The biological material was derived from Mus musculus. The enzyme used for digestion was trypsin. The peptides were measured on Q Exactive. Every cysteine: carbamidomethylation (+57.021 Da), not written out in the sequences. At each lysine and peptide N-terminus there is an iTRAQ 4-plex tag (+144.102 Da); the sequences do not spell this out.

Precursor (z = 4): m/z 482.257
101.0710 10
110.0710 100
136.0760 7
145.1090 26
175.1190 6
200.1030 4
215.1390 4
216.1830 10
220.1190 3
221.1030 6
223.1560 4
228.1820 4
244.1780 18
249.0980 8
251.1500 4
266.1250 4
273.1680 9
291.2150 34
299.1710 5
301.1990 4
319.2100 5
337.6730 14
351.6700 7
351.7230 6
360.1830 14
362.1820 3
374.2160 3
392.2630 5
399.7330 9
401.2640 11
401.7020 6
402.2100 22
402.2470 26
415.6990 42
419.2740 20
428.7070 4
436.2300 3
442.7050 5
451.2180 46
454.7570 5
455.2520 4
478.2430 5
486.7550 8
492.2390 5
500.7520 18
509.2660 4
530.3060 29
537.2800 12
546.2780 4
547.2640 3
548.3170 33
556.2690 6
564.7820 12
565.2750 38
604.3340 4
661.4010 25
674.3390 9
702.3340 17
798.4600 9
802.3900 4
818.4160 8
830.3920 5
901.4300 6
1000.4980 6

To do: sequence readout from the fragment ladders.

Neutral mass 1924.999 Da (precursor m/z 482.257, 4+).

y-ion ladder, read starting at the C-terminus, from H2O plus a proton (19.018):
y1 291.2150: +272.1972 = K(+144.10)
y2 419.2740: +128.0590 = Q
y3 548.3170: +129.0430 = E
y4 661.4010: +113.0840 = L/I
y5 798.4600: +137.0590 = H
Gap from the last y ion to MH+: 1127.55 = an unresolved gap

b series read N-terminus first; origin at a proton (1.007):
b1 273.1680: +272.1607 = Q with the terminal +144.10
b2 402.2100: +129.0420 = E
b3 565.2750: +163.0650 = Y
b4 702.3340: +137.0590 = H
b5 830.3920: +128.0580 = Q
b6 901.4300: +71.0380 = A
b7 1000.4980: +99.0680 = V

Across the two ladders, b 1000.4980 to the complement of y 798.4600: 128.06 = Q

Record: peptide QEYHQAVQHLEQK, matched; mass 1925.000 Da, calculated. These steps cannot tell L from I.

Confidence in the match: near certain
Assigned peaks: 110.0710: imm. H; 451.2180: b6++; 415.6990: b5++; 565.2750: b3; 291.2150: y1; 548.3170: y3; 530.3060: y3-H2O; 402.2470: y2-NH3; 145.1090: tag ion; 661.4010: y4; 402.2100: b2; 419.2740: y2; 500.7520: b7++; 702.3340: b4; 564.7820: b8++; 537.2800: a3; 401.2640: y2-H2O; 101.0710: imm. Q; 399.7330: y5++; 798.4600: y5; 273.1680: b1; 674.3390: a4; 351.6700: b4++; 136.0760: imm. Y; 556.2690: b8-NH3++; 901.4300: b6; 1000.4980: b7; 299.1710: internal QAV; 454.7570: y6-H2O++; 492.2390: b7-NH3++; 830.3920: b5; 442.7050: b6-NH3++; 455.2520: y6-NH3++; 604.3340: y9-NH3++; 251.1500: internal HL; 200.1030: internal QA; 266.1250: internal HQ; 223.1560: internal HL-CO; 436.2300: internal HQAV; 547.2640: b3-H2O; 374.2160: a2